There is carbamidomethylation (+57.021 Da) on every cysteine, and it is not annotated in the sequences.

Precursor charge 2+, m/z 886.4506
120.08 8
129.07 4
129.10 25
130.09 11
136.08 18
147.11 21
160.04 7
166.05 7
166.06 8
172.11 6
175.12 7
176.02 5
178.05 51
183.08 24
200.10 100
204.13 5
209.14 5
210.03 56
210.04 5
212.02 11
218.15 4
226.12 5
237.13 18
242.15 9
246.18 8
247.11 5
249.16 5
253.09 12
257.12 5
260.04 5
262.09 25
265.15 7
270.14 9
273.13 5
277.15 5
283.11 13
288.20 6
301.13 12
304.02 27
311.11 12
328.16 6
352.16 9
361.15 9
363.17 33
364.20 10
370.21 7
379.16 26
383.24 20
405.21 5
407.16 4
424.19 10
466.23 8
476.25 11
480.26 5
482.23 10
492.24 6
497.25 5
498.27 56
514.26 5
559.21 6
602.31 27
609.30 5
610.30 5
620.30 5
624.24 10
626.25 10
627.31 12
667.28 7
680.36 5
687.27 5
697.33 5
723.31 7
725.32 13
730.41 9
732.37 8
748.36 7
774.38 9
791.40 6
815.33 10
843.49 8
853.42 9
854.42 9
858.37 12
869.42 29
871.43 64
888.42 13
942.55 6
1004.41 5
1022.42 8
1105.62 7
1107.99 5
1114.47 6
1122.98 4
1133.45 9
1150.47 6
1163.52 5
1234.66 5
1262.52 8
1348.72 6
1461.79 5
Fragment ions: 147.11 is y1; 204.13 is y2; 602.31 is y6; 730.41 is y7; 843.49 is y8; 942.55 is y9; 1105.62 is y10; 1234.66 is y11; 1348.72 is y12; 1461.79 is y13; 311.11 is b2; 424.19 is b3; 667.28 is b5; 129.10 is y1-H2O; 130.09 is y1-NH3; 247.11 is b2-CH4SO; 283.11 is a2; 136.08 is immonium Y
Peptide matches:
- M(+15.99)YLNEYVLKPATEGK: fairly high
Mods: oxidation on M1
Formula: C80H126N18O25S
Monoisotopic mass: 1770.8862 Da
From protein: ATPase family AAA domain-containing protein 3C (ATAD3C, Q5T2N8)
Location: 312-326
Protein's organism: Homo sapiens
Order taken from the database: M1-Y2, P10-E13

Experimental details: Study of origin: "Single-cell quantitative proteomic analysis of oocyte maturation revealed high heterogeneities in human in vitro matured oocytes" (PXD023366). Source organism: Homo sapiens. Single-cell label-free proteomics compared human oocytes at the germinal vesicle (immature) stage with metaphase II oocytes matured in vitro or in vivo, to describe protein changes during maturation and heterogeneity of in vitro matured oocytes. Several oocytes were often taken from the same donor. The sample: material: oocyte (single cell); time: metaphase II; treatment: in vivo maturation. Protease used: trypsin. The spectra come from Q Exactive HF, and fragmentation was by HCD.